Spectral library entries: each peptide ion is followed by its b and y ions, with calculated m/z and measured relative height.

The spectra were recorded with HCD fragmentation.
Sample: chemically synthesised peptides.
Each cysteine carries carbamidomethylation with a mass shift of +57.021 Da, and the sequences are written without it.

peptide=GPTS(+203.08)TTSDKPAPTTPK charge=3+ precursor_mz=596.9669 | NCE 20
155.081  43.0 <b2>
244.166  62.0 <y2>
256.129  17.0 <b3>
345.213  13.0 <y3>
356.205  62.0 <y7 2+>
521.282  15.0 <y10 2+>
543.314  19.0 <y5>
571.806  17.0 <y11 2+>
622.330  55.0 <y12 2+>
711.404  95.0 <y7>
748.336  14.0 <b6>
767.386  44.0 <y13 2+>
817.910  100.0 <y14 2+>
839.499  37.0 <y8>

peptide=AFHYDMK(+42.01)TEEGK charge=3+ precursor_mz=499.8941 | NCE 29
147.113  6.0 <y1>
204.134  30.0 <y2>
219.113  2.0 <b2>
282.137  6.0 <y5 2+>
317.635  3.0 <b5 2+>
333.177  22.0 <y3>
356.172  29.0 <b3>
367.190  8.0 <y6 2+>
432.710  4.0 <y7 2+>
462.219  24.0 <y4>
468.208  2.0 <b7 2+>
518.732  3.0 <b8 2+>
519.235  13.0 <b4>
563.267  100.0 <y5>
634.262  40.0 <b5>
640.285  3.0 <y10 2+>
713.819  2.0 <y11 2+>
733.373  19.0 <y6>
765.302  29.0 <b6>
935.408  6.0 <b7>

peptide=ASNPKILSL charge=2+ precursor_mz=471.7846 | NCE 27
132.102  61.0 <y1>
159.076  22.0 <b2>
219.134  94.0 <y2>
273.119  6.0 <b3>
332.218  3.0 <y3>
335.729  13.0 <y6 2+>
370.172  3.0 <b4>
392.750  11.0 <y7 2+>
406.237  3.0 <b8 2+>
445.302  2.0 <y4>
498.267  7.0 <b5>
573.397  9.0 <y5>
611.351  41.0 <b6>
670.450  100.0 <y6>
724.435  54.0 <b7>
784.493  20.0 <y7>
811.467  33.0 <b8>
871.525  5.0 <y8>

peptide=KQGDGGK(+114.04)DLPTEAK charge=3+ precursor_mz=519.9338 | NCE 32
147.113  7.0 <y1>
218.150  17.0 <y2>
257.161  3.0 <b2>
273.150  13.0 <y5 2+>
314.182  1.0 <b3>
329.692  1.0 <y6 2+>
347.193  6.0 <y3>
393.199  4.0 <b7 2+>
429.209  8.0 <b4>
448.240  11.0 <y4>
450.712  6.0 <b8 2+>
486.231  2.0 <b5>
507.254  4.0 <b9 2+>
508.275  5.0 <y8 2+>
536.785  2.0 <y9 2+>
543.252  10.0 <b6>
545.293  100.0 <y5>
565.296  2.0 <y10 2+>
622.810  2.0 <y11 2+>
651.320  2.0 <y12 2+>
658.377  17.0 <y6>
706.344  3.0 <b13 2+>
773.404  26.0 <y7>
785.390  4.0 <b7>
900.417  6.0 <b8>
1013.501  3.0 <b9>

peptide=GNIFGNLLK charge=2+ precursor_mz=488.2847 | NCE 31
147.113  21.0 <y1>
172.072  76.0 <b2>
244.166  4.0 <y4 2+>
260.197  14.0 <y2>
285.156  32.0 <b3>
346.211  3.0 <y6 2+>
373.281  5.0 <y3>
402.753  4.0 <y7 2+>
432.224  8.0 <b4>
487.324  5.0 <y4>
544.345  81.0 <y5>
691.414  100.0 <y6>
804.498  19.0 <y7>

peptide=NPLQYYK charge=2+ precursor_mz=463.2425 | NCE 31
147.113  54.8 <y1>
212.103  10.8 <b2>
310.176  47.3 <y2>
325.187  14.0 <b3>
406.221  89.3 <y6 2+>
453.246  6.5 <b4>
473.239  47.3 <y3>
601.298  100.0 <y4>
714.382  55.9 <y5>
811.435  23.7 <y6>

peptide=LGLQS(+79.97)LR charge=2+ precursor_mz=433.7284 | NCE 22
171.113  27.0 <b2>
175.119  15.0 <y1>
284.197  14.0 <b3>
288.203  13.0 <y2>
292.134  2.0 <y4 2+>
348.676  46.0 <y5 2+>
377.186  10.0 <y6 2+>
412.255  9.0 <b4>
455.201  26.0 <y3>
583.260  27.0 <y4>
696.344  28.0 <y5>
753.365  100.0 <y6>

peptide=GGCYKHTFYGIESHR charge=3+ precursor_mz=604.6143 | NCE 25
175.119  9.0 <y1>
275.081  9.0 <b3>
349.683  8.0 <y6 2+>
399.210  28.0 <y3>
402.677  28.0 <b7 2+>
431.214  30.0 <y7 2+>
476.211  58.0 <b8 2+>
504.749  7.0 <y8 2+>
528.253  55.0 <y4>
555.272  15.0 <y9 2+>
557.742  67.0 <b9 2+>
586.253  43.0 <b10 2+>
623.802  9.0 <y10 2+>
641.337  26.0 <y5>
642.795  27.0 <b11 2+>
698.358  100.0 <y6>
707.316  22.0 <b12 2+>
769.381  8.0 <y12 2+>
804.346  9.0 <b7>
819.362  9.0 <b14 2+>
849.396  8.0 <y13 2+>
861.421  92.0 <y7>
951.414  15.0 <b8>
1008.490  16.0 <y8>